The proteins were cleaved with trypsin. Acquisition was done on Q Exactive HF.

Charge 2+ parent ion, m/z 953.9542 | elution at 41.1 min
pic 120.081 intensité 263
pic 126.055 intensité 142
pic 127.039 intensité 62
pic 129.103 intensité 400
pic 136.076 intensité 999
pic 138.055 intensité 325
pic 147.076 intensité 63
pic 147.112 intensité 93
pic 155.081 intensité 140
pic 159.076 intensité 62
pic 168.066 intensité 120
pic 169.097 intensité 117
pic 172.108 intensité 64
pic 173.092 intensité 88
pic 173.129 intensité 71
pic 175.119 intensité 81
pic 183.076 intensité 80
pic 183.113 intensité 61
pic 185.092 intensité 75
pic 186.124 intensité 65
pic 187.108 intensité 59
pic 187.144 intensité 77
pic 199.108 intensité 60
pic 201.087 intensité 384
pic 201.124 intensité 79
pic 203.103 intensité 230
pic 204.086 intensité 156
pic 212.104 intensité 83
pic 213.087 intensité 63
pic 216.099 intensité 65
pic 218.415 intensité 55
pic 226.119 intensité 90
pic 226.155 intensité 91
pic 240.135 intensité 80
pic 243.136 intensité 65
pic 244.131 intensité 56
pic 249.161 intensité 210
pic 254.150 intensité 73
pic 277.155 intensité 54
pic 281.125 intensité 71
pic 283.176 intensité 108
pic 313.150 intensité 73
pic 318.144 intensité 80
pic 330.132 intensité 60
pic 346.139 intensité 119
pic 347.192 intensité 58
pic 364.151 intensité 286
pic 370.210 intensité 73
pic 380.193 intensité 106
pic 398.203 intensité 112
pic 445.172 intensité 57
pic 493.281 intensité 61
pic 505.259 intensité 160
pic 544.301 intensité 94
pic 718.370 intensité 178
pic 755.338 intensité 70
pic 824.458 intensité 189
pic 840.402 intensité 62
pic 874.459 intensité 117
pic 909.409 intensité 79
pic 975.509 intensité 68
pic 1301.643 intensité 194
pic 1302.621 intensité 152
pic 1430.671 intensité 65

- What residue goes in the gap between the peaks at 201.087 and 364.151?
  Here the gap is 163.064, a match for tyrosine (Y) with its residue mass of 163.063.

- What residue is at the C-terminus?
  Lysine (K)

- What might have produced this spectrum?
  EAYIEPDNTGVNVSAAEK (prob. 0.99)

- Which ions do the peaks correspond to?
  y1-H2O 129.103 | imm. Y 136.076 | y1 147.112 | a2 173.092 | b2-H2O 183.076 | b2 201.087 | b3-H2O 346.139 | y3 347.192 | b3 364.151 | internal GVNV 370.210 | y5 505.259 | y7 718.370 | y9 874.459 | y10 975.509 | y13 1301.643 | y14 1430.671

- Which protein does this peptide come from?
  Peroxiredoxin-5, mitochondrial (Aud_004130, A0A8E0QRK4, Aspergillus udagawae), residues 162 to 179 (shared; other genes: 4).

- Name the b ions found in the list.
  b2 and b3.